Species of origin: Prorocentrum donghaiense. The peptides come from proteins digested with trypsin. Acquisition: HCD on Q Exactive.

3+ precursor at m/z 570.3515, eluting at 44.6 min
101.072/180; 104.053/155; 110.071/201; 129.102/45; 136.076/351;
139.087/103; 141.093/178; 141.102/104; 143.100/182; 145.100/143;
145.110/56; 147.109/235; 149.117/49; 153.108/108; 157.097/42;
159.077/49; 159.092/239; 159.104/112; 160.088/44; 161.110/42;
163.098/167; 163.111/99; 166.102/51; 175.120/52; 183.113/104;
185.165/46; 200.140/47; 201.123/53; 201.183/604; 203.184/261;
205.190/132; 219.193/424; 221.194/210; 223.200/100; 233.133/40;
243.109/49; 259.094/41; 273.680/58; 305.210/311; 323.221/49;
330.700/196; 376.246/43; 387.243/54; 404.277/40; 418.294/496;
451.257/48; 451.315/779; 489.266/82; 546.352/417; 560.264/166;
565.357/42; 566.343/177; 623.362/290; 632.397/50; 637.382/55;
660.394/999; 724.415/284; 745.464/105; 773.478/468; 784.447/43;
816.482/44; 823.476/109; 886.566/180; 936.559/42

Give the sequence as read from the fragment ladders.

With m/z 570.3515 and charge 3+, the precursor has a neutral mass of 1708.033 Da.

y ions read from the C-terminal end; the starting point is water plus a proton (19.018):
y1 451.315: +432.297 = K(+304.21)
y2 566.343: +115.028 = D
y3 623.362: +57.019 = G
y4 724.415: +101.053 = T
y5 823.476: +99.061 = V
y6 936.559: +113.083 = L/I
Last y -> MH+ (whole peptide): 772.48 = a gap of unknown composition

From the N-terminus, the b series, with one proton (1.007) as its origin:
b1 418.294: +417.287 = L/I with the terminal +304.21
b2 546.352: +128.058 = Q
b3 660.394: +114.042 = N
b4 773.478: +113.084 = L/I
b5 886.566: +113.088 = L/I

The assignment is (itraq8)-LQNILVTGDK(itraq8), and calculation gives its mass as 1708.034 Da. The mass differences alone cannot distinguish L from I.

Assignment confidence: high, 99%
Fragment matches: Q immonium = 101.072, VT-18 internal = 183.113, VT internal = 201.123, QN internal = 243.109, cleaved tag = 305.210, b1 = 418.294, y1 = 451.315, b2 = 546.352, y2 = 566.343, y3 = 623.362, a3 = 632.397, b3 = 660.394, y4 = 724.415, b4 = 773.478, y5 = 823.476, b5 = 886.566, y6 = 936.559